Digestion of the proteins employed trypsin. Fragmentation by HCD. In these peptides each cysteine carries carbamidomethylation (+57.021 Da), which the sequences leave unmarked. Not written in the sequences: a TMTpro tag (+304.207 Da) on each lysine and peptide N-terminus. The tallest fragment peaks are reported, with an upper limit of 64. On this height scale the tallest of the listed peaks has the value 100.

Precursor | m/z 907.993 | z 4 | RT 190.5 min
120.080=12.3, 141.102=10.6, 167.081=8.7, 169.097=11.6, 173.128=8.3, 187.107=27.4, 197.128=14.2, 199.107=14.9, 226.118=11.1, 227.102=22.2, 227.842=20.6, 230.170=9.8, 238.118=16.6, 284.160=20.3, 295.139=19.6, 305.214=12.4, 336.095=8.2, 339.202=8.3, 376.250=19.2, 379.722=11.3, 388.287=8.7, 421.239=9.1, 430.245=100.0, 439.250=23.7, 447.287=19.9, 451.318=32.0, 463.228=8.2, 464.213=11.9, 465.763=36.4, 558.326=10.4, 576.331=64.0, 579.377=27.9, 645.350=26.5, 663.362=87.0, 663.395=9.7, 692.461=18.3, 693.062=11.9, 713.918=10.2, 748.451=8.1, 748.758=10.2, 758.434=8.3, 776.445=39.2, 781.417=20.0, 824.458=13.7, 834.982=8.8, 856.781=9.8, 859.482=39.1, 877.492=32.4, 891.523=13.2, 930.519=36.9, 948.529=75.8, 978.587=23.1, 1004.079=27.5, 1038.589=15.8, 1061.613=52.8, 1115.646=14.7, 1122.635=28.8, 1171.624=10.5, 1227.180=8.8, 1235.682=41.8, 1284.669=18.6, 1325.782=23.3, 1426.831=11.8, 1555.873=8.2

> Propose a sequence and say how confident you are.
AAESLTAIPEPAS(+79.97)PQLLETPIHASQIQK
Match probability: 99%

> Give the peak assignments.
{"451.318": "y1", "579.377": "y2", "692.461": "y3", "978.587": "y6", "1115.646": "y7", "558.326": "y7²⁺", "1325.782": "y9", "663.395": "y9²⁺", "1426.831": "y10", "713.918": "y10²⁺", "1555.873": "y11", "834.982": "y12²⁺", "891.523": "y13²⁺", "1004.079": "y15²⁺", "1171.624": "y18²⁺", "781.417": "y18³⁺", "1284.669": "y20²⁺", "856.781": "y20³⁺", "376.250": "b1", "447.287": "b2", "576.331": "b3", "663.362": "b4", "776.445": "b5", "877.492": "b6", "948.529": "b7", "1061.613": "b8", "1038.589": "y16-H3PO4²⁺", "1122.635": "y18-H3PO4²⁺", "1235.682": "y20-H3PO4²⁺", "645.350": "b4-H2O", "758.434": "b5-H2O", "859.482": "b6-H2O", "930.519": "b7-H2O", "748.451": "a5", "141.102": "int PA-CO", "169.097": "int PA", "199.107": "int TP", "226.118": "int PQ", "227.102": "int PE", "336.095": "int PAS(+79.97)", "339.202": "int PQL", "305.214": "whole tag"}

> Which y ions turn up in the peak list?
y1, y2, y3, y6, y7, y9, y10, y11, y12, y13, y15, y18 and y20.

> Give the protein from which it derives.
Mediator of DNA damage checkpoint protein 1 (MDC1, Q14676), residues 1763 to 1790.

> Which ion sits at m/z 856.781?
Peak at m/z 856.781, assigned y20³⁺: the last 20 residues (PEPASPQLLETPIHASQIQK), charge 3+.

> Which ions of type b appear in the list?
b1, b2, b3, b4, b5, b6, b7 and b8.